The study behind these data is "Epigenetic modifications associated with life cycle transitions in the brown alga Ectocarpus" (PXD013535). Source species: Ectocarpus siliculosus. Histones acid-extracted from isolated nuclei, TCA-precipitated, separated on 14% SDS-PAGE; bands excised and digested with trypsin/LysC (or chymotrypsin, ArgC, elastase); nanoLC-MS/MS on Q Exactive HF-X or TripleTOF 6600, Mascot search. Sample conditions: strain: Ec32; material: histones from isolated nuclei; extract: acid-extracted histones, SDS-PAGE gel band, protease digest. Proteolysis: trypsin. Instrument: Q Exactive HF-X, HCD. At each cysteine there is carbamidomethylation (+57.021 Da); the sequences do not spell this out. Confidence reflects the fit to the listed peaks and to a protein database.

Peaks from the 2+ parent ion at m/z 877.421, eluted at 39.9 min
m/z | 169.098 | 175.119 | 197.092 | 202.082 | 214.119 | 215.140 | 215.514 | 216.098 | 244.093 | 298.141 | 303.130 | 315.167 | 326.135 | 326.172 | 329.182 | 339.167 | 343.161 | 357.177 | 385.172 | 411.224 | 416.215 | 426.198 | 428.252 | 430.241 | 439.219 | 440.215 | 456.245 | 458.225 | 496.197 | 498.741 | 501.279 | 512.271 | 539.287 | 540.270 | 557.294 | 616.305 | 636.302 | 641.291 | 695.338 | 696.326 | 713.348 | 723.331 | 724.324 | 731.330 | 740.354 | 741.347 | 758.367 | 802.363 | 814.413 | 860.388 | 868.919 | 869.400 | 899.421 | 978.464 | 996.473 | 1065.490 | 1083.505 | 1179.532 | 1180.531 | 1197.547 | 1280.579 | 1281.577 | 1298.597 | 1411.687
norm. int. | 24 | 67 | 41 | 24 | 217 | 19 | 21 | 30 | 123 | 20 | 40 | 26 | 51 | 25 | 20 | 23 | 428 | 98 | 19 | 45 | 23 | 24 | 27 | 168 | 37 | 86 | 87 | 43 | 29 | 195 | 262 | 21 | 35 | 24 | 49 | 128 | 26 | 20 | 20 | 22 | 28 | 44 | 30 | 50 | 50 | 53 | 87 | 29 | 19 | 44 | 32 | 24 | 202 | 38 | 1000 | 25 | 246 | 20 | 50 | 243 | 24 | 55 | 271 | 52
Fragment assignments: 169.098 (internal-PA) | 175.119 (y1) | 197.092 (b2-NH3) | 202.082 (internal-NS) | 214.119 (b2) | 215.140 (internal-LT) | 216.098 (internal-TN) | 244.093 (internal-NE) | 303.130 (internal-TNS) | 315.167 (a3) | 326.135 (b3-NH3) | 329.182 (internal-LTN) | 339.167 (internal-NEL-H2O) | 343.161 (b3) | 357.177 (internal-NEL) | 416.215 (internal-LTNS) | 428.252 (a4) | 430.241 (y4) | 439.219 (b4-NH3) | 456.245 (b4) | 458.225 (internal-NELT) | 498.741 (y10++) | 501.279 (y5) | 539.287 (b5-H2O) | 540.270 (b5-NH3) | 557.294 (b5) | 616.305 (y6) | 641.291 (y13-NH3++) | 731.330 (y7) | 740.354 (b7-H2O) | 741.347 (b7-NH3) | 758.367 (b7) | 802.363 (y8) | 899.421 (y9) | 978.464 (y10-H2O) | 996.473 (y10) | 1065.490 (y11-H2O) | 1083.505 (y11) | 1179.532 (y12-H2O) | 1180.531 (y12-NH3) | 1197.547 (y12) | 1280.579 (y13-H2O) | 1281.577 (y13-NH3) | 1298.597 (y13) | 1411.687 (y14)
Peptide: VNELTNSPPADDAPSAR
P(correct): 99%
Close rivals: none
Modified residues: none; Chemical formula: C72H116N22O29; Calculated mass: 1752.8279 Da; Explained intensity: 89%; Backbone bonds with an ion: 13 of 16; From protein: Pru domain-containing protein (Esi_0214_0017, D7FRG2); Neutral mass: 1752.827 Da; Residues whose order the peaks leave open: V1-N2, P14-A16